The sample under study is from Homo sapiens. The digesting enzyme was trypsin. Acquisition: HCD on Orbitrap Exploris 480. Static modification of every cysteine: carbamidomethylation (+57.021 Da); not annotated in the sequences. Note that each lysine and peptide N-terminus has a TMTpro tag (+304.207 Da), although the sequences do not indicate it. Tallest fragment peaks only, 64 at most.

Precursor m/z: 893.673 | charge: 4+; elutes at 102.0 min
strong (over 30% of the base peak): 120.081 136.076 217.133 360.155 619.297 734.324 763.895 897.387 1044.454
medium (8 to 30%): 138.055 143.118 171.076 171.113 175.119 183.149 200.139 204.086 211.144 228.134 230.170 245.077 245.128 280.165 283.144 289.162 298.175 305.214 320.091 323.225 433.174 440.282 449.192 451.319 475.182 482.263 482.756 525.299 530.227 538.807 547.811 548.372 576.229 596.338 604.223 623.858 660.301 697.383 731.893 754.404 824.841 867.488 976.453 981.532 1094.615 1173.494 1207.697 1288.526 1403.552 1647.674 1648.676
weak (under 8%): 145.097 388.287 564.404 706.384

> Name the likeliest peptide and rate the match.
1. TAGYGINILGM[Oxidation]DPLSTPFDN[Deamidated]EFYN[Deamidated]GLCNR | very strong

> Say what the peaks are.
y5 (619.297); y6 (734.324); F immonium (120.081); y7 (897.387); y8 (1044.454); PFD internal (360.155); PF-CO internal (217.133); Y immonium (136.076); LGM[Oxidation]D internal (433.174); PL-CO internal (183.149); b8 (1094.615); y1 (175.119); GM[Oxidation]D internal (320.091); y9 (1173.494); y10 (1288.526); b7 (981.532); PF internal (245.128); y11 (1403.552); PFDN[Deamidated] internal (475.182); b6 (867.488); b9 (1207.697); IN internal (228.134); PLS-H2O internal (280.165); intact tag (305.214); y3 (449.192); y13 isotope (1648.676); PLS internal (298.175); GI-CO internal (143.118); y13 (1647.674); IN-CO internal (200.139); b4 (697.383); PFDN[Deamidated]E internal (604.223); PL internal (211.144); N[Deamidated]E internal (245.077); y2 (289.162); b5 (754.404); GI internal (171.113)

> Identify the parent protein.
Complement component C9 (C9, P02748), residues 155 to 183.